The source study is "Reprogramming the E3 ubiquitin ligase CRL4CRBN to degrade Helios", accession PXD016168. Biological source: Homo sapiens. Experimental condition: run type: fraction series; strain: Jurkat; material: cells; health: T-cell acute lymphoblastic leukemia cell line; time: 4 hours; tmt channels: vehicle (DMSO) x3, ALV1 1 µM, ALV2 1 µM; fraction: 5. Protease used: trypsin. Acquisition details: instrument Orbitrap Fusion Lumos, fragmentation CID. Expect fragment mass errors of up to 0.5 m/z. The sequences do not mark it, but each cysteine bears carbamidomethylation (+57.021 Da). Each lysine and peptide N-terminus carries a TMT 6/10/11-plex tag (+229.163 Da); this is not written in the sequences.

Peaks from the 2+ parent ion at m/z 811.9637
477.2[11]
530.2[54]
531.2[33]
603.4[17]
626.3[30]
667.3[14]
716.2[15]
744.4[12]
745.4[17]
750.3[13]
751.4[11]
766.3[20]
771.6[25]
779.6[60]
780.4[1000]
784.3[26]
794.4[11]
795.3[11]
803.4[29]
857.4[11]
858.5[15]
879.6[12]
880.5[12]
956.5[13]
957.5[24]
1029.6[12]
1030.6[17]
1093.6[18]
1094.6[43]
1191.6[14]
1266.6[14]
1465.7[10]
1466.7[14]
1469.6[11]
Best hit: QGDTILVSGM[Oxidation]K 0.90
Monoisotopic mass: 1621.9115 Da
Matched intensity: 6%
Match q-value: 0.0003
From protein: Nuclear pore membrane glycoprotein 210 (NUP210, Q8TEM1)
Protein positions: 202-212
Observed mass: 1621.913 Da
Interpreted peaks: 530.2 b3; 667.3 y4; 956.5 b7; 744.4 b5; 857.4 b6